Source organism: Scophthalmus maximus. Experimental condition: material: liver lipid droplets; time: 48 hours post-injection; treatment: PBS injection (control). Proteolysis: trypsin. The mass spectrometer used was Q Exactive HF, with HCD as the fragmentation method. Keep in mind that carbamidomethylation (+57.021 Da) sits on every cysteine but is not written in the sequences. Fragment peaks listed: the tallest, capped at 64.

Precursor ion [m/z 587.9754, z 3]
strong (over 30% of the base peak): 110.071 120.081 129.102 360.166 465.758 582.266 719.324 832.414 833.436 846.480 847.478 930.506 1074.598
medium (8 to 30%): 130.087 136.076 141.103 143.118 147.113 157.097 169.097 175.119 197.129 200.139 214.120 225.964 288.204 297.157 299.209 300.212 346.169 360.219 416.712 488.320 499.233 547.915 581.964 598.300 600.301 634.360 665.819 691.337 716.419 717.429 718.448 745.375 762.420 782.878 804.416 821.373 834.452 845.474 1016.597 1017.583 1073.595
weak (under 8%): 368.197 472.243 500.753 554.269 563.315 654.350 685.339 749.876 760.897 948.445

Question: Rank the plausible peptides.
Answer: RDYFHLPAQAMVSVK - 0.99

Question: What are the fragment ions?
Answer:
- y1, 147.113
- y5, 563.315
- y6, 634.360
- y7, 762.420
- y9, 930.506
- y9 2+, 465.758
- b4, 582.266
- b5, 719.324
- b5 2+, 360.166
- b6, 832.414
- b6 2+, 416.712
- b8 2+, 500.753
- b10 2+, 600.301
- b11 2+, 665.819
- y1-H2O, 129.102
- y1-NH3, 130.087
- b13-H2O 2+, 749.876
- a4, 554.269
- a6, 804.416
- parent-H2O 3+, 581.964
- int PA-CO, 141.103
- int PA, 169.097
- int PAQ, 297.157
- int PAQAM, 499.233
- int PAQAMV, 598.300
- imm. H, 110.071
- imm. F, 120.081
- imm. Y, 136.076

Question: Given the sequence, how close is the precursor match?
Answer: The calculated m/z is 587.9750, so the error is +0.7 ppm.

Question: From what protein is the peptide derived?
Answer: Kynurenine 3-monooxygenase (LOC118284117, A0A8D3ARZ4), residues 278 to 292; number of other genes with the same peptide: 2.

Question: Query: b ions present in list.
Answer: b4, b5, b6, b8, b10 and b11.

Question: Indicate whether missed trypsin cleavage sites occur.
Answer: 1 left uncut: after R1.